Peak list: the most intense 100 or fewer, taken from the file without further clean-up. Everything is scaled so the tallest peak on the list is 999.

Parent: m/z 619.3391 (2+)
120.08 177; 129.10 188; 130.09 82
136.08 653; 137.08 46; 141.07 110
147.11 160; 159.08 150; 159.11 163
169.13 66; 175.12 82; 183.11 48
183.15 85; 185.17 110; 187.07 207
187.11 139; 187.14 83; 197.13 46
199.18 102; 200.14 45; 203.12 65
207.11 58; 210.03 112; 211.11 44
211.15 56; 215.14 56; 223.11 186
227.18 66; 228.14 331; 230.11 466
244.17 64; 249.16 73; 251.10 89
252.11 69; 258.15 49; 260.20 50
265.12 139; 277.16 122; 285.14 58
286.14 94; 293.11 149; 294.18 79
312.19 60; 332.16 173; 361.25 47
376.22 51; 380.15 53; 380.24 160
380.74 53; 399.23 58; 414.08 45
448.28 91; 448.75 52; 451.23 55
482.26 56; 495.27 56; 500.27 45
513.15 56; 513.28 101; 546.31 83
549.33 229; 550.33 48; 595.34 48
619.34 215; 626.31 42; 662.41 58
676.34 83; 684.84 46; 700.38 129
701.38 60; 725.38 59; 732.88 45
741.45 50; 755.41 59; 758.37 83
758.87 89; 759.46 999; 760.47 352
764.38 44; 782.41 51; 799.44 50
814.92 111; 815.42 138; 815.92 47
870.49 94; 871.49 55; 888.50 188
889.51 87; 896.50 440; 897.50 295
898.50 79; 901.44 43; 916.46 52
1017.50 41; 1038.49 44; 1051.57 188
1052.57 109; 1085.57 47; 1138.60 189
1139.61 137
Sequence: VSYEPITSTLK - 99%
Modifications: none | Calculated monoisotopic mass: 1236.6602 Da | Error: +2.8 ppm | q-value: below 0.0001 | Protein: Sodium channel protein (LOC113920611, A0A6P9FJ43) | Protein positions: 1892-1902 | Measured neutral mass: 1236.664 Da
Annotated peaks: 129.10 (y(1)-H2O); 130.09 (y(1)-NH3); 136.08 (imm. Y); 137.08 (imm. Y 13C); 147.11 (y(1)); 159.11 (a(2)); 187.11 (b(2)); 260.20 (y(2)); 294.18 (PIT-H2O internal); 312.19 (PIT internal); 332.16 (b(3)-H2O); 361.25 (y(3)); 380.15 (SYE internal); 380.24 (y(7)++); 380.74 (y(7)++ 13C); 448.28 (y(4)); 500.27 (PITST internal); 549.33 (y(5)); 550.33 (y(5) 13C); 619.34 (p++); 662.41 (y(6)); 741.45 (y(7)-H2O); 759.46 (y(7)); 760.47 (y(7) 13C); 870.49 (y(8)-H2O); 888.50 (y(8)); 889.51 (y(8) 13C); 1051.57 (y(9)); 1052.57 (y(9) 13C); 1138.60 (y(10)); 1139.61 (y(10) 13C)

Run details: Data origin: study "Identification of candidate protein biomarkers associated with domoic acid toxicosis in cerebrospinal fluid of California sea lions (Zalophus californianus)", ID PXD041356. The sample material stems from Zalophus californianus. Proteomics of cerebrospinal fluid from stranded California sea lions to find candidate biomarkers of domoic acid toxicosis. Animals were grouped as acute toxicosis (n=8), chronic toxicosis (n=19) or no toxicosis (n=13), with 40 post-mortem CSF samples analysed label-free. Recorded for this sample: material: cerebrospinal fluid; setting: stranded animals in rehabilitation, collected post-mortem. Proteolysis was carried out with trypsin. Instrument of acquisition: Orbitrap Fusion Lumos.